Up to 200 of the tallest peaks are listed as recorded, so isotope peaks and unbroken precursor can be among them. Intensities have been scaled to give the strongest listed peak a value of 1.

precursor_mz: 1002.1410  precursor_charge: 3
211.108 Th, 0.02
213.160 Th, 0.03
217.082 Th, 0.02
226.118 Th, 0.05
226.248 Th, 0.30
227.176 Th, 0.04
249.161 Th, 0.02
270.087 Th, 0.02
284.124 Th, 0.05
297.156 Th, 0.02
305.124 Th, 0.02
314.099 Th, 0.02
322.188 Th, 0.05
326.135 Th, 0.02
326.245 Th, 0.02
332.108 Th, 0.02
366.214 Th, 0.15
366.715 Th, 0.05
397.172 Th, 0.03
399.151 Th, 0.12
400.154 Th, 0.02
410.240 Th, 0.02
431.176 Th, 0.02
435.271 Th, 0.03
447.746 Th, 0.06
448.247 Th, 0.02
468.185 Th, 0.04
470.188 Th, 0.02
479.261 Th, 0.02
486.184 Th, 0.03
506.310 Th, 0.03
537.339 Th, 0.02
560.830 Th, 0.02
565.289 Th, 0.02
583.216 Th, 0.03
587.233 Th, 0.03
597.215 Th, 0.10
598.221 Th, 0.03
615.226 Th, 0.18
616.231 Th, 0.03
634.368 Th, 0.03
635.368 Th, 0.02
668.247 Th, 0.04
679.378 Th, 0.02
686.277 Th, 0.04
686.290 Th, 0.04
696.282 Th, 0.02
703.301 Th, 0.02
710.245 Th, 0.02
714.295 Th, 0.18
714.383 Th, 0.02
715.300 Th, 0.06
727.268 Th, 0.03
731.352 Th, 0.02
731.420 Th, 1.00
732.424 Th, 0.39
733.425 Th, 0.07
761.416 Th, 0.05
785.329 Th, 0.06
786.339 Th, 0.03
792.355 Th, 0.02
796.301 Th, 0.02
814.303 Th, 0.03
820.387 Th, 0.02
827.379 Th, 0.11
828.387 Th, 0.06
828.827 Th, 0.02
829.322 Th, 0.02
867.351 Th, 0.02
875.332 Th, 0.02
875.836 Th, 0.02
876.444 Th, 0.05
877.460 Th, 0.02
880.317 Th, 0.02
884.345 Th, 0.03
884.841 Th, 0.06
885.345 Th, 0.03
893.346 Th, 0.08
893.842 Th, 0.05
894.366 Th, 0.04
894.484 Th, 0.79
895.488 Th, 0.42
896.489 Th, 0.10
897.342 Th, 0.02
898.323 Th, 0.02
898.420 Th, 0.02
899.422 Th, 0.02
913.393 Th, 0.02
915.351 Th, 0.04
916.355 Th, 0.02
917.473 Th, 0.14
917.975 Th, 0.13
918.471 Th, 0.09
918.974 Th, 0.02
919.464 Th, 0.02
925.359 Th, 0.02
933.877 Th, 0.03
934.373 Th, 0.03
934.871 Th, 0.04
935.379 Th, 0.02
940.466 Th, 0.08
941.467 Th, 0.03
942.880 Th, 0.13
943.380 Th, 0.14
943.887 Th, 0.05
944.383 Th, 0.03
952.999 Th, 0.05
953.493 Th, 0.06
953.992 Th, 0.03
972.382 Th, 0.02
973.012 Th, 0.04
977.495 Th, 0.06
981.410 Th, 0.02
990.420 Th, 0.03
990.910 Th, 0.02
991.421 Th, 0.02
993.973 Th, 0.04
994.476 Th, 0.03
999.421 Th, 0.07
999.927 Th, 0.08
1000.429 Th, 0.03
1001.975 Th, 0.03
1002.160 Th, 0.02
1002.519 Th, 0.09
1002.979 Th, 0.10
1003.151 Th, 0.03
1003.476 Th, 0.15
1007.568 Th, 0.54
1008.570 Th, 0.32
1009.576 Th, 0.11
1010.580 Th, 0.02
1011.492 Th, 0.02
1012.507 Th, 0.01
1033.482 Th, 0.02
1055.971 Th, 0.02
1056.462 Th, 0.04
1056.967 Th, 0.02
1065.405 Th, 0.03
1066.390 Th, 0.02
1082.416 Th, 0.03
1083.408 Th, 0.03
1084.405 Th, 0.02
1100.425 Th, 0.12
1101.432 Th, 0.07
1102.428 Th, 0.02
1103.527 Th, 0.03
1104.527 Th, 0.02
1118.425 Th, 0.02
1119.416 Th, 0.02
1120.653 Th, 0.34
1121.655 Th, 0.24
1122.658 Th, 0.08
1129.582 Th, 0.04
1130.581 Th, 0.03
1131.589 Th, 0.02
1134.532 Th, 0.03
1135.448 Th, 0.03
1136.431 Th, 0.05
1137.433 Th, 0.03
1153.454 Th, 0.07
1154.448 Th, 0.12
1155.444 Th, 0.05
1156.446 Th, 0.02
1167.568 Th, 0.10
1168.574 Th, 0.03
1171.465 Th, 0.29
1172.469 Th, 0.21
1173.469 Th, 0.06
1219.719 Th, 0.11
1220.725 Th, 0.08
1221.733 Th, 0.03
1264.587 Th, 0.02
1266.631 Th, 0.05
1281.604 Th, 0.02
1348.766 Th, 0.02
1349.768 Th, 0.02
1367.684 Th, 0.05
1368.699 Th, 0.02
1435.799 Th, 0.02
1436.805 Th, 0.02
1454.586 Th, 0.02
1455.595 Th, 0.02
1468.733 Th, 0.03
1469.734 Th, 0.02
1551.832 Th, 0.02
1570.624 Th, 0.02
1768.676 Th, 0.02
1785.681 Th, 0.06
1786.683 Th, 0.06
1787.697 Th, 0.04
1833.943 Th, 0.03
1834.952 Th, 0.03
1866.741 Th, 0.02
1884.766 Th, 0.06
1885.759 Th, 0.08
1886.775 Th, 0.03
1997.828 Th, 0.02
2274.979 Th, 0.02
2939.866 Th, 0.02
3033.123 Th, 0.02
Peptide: W(+3.99)NYDGSSTGQAPGEDSEVILYPQAIFR, 0.85
Modifications: oxidation to kynurenine on W1
Formula: C133H194N34O46
Intensity explained: 65%
Bonds covered: 20 of 26
Observed mass: 3003.401 Da
Interpreted peaks: 322.188 = y2, 435.271 = y3, 506.310 = y4, 634.368 = y5, 731.420 = y6, 366.214 = y6 2+, 894.484 = y7, 447.746 = y7 2+, 1007.568 = y8, 1120.653 = y9, 560.830 = y9 2+, 1219.719 = y10, 1348.766 = y11, 1435.799 = y12, 1833.943 = y16, 917.473 = y16 2+, 952.999 = y17 2+, 305.124 = b2, 468.185 = b3, 583.216 = b4, 727.268 = b6, 814.303 = b7, 915.351 = b8, 1100.425 = b10, 1171.465 = b11, 1454.586 = b14, 1785.681 = b17, 1884.766 = b18, 1997.828 = b19, 877.460 = y7-NH3, 710.245 = b6-NH3, 897.342 = b8-H2O, 898.323 = b8-NH3, 1082.416 = b10-H2O, 1083.408 = b10-NH3, 1153.454 = b11-H2O, 1154.448 = b11-NH3, 1866.741 = b18-H2O, 213.160 = internal VI, 217.082 = internal SE, 226.118 = internal PQ, 227.176 = internal IL, 284.124 = internal PGE, 297.156 = internal QAP, 314.099 = internal EDS-H2O, 326.245 = internal VIL, 332.108 = internal EDS, 399.151 = internal PGED, 410.240 = internal PQAI, 431.176 = internal DSEV, 486.184 = internal PGEDS, 615.226 = internal PGEDSE, 366.715 = y6 2+ M+1, 400.154 = internal PGED M+1, 448.247 = y7 2+ M+1, 616.231 = internal PGEDSE M+1, 635.368 = y5 M+1, 732.424 = y6 M+1, 733.425 = y6 M+2, 895.488 = y7 M+1, 896.489 = y7 M+2, 916.355 = b8 M+1, 917.975 = y16 2+ M+1, 918.471 = y16 2+ M+2, 918.974 = y16 2+ M+3, 953.493 = y17 2+ M+1, 953.992 = y17 2+ M+2, 1008.570 = y8 M+1, 1009.576 = y8 M+2, 1010.580 = y8 M+3, 1084.405 = b10-NH3 M+1, 1101.432 = b10 M+1, 1102.428 = b10 M+2, 1121.655 = y9 M+1, 1122.658 = y9 M+2, 1155.444 = b11-NH3 M+1, 1156.446 = b11-NH3 M+2, 1172.469 = b11 M+1, 1173.469 = b11 M+2, 1220.725 = y10 M+1, 1221.733 = y10 M+2, 1349.768 = y11 M+1, 1436.805 = y12 M+1, 1455.595 = b14 M+1, 1786.683 = b17 M+1, 1787.697 = b17 M+2, 1834.952 = y16 M+1, 1885.759 = b18 M+1, 1886.775 = b18 M+2

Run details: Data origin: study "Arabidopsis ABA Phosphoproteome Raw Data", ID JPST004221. Sample organism: Arabidopsis thaliana. The digesting enzyme was trypsin. Which instrument and fragmentation? Q Exactive and HCD.